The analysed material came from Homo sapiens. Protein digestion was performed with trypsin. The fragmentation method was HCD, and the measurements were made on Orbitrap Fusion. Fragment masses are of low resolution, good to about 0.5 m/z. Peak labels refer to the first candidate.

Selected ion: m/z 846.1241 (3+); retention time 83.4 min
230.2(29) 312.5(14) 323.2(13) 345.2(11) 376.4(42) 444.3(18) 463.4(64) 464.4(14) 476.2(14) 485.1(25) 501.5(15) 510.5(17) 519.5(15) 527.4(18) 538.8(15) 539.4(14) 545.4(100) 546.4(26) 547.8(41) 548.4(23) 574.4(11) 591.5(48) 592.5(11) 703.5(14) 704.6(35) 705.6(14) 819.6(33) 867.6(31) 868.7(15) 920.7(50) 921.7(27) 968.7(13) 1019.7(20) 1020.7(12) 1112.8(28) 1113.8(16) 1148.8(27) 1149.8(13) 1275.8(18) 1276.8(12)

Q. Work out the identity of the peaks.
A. 376.4 y1 +K[+229.1629], 463.4 y2 +S, 591.5 y3 +Q, 704.6 y4 +L, 819.6 y5 +D, 920.7 y6 +T, 1019.7 y7 +V, 510.5 y7^2+, 1148.8 y8 +E, 444.3 b2 +[+229.1629]-DV, 545.4 b3 +T, 867.6 b6 +PPQ, 968.7 b7 +T, 485.1 b7^2+, 1112.8 b9 +SG, 1275.8 b10 +Y, 574.4 y3-17, 527.4 b3-18, 547.8 b9-18^2+, 464.4 y2 iso1, 546.4 b3 iso1, 592.5 y3 iso1, 705.6 y4 iso1, 868.7 b6 iso1, 921.7 y6 iso1, 1020.7 y7 iso1, 1113.8 b9 iso1, 1149.8 y8 iso1, 1276.8 b10 iso1

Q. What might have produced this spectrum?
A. [+229.1629]-DVTPPQTSGYIEVTDLQSK[+229.1629] (confident, 99%)